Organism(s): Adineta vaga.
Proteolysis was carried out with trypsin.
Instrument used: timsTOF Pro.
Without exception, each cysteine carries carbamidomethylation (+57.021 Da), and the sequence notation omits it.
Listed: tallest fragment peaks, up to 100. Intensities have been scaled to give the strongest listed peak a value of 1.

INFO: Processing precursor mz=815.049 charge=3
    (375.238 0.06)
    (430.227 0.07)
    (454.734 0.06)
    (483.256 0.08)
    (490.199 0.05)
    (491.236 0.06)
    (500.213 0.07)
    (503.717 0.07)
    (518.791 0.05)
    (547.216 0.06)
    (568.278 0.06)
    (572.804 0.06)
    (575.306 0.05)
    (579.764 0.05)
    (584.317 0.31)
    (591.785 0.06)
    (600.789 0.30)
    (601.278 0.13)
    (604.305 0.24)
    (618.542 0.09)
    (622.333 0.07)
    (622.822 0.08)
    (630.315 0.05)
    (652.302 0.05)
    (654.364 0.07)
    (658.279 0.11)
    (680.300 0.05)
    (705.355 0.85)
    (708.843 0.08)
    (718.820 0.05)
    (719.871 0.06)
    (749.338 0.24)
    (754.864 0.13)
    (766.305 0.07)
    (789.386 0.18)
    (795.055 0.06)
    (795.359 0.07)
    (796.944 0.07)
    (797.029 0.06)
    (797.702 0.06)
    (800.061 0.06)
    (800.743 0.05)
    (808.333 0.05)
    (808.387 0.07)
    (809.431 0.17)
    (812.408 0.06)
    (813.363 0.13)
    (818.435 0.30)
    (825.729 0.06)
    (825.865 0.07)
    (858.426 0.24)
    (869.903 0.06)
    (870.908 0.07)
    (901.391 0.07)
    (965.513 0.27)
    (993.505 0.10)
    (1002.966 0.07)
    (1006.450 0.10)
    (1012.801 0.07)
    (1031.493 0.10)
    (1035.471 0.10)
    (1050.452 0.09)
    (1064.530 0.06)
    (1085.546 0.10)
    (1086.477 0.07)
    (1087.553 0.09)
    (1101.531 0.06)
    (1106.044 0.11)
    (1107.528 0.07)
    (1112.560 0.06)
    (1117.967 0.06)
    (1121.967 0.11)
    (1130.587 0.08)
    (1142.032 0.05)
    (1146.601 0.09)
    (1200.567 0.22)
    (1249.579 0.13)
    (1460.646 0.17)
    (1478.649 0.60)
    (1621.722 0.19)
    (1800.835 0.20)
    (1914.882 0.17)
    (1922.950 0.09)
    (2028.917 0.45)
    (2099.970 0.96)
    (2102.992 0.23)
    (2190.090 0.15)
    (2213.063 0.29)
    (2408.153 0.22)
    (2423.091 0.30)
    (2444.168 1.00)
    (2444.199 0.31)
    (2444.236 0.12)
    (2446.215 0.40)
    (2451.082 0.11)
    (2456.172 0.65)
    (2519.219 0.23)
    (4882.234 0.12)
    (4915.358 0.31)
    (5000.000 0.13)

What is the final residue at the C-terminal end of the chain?
It is arginine (R).

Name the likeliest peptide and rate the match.
#1 ETLANNYEREEEFLTNDLSR (confidence 99%)

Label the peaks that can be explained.
y3 at 375.24 | y8^2 at 483.26 | y5 at 604.31 | y6 at 705.36 | y12^2 at 754.86 | b13^2 at 813.36 | y7 at 818.44 | b14^2 at 869.90 | y8 at 965.51 | y16-17^2 at 1006.45 | b12-18 at 1460.65 | b12 at 1478.65 | y14 at 1800.84 | y15 at 1914.88 | y16 at 2028.92 | y17 at 2099.97 | y18 at 2213.06